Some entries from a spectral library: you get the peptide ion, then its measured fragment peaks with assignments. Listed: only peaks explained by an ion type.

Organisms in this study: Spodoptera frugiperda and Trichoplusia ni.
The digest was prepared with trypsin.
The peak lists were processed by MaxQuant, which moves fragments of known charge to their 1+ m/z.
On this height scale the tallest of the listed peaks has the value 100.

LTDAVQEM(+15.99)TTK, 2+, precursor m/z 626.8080
129.102	35	y1-H2O
130.086	18	y1-NH3
143.117	8	int AV-CO
147.113	27	y1
159.076	10	int DA-CO
171.113	7	int AV
187.071	19	int DA
187.144	100	a2
189.087	7	int TD-CO
197.128	30	b2-H2O
215.139	61	b2
217.082	32	int TD
228.135	10	int VQ
248.161	14	y2
258.108	10	int QE
286.139	16	int DAV
288.119	47	int TDA
312.155	43	b3-H2O
330.165	47	b3
349.208	24	y3
357.178	7	int VQE
387.187	10	int TDAV
401.203	24	b4
405.143	7	int QEM(+15.99)
432.245	21	y4-CH4SO
496.244	28	y4
561.289	22	y5-CH4SO
607.277	8	y5-H2O
689.348	35	y6-CH4SO
735.334	14	y6-H2O
736.319	34	y6-NH3
753.343	62	y6
788.416	36	y7-CH4SO
852.413	41	y7
859.451	30	y8-CH4SO
923.450	28	y8
974.479	73	y9-CH4SO
1020.468	11	y9-H2O
1038.479	43	y9
1075.524	24	y10-CH4SO
1139.525	16	y10
Assignment confidence: 99%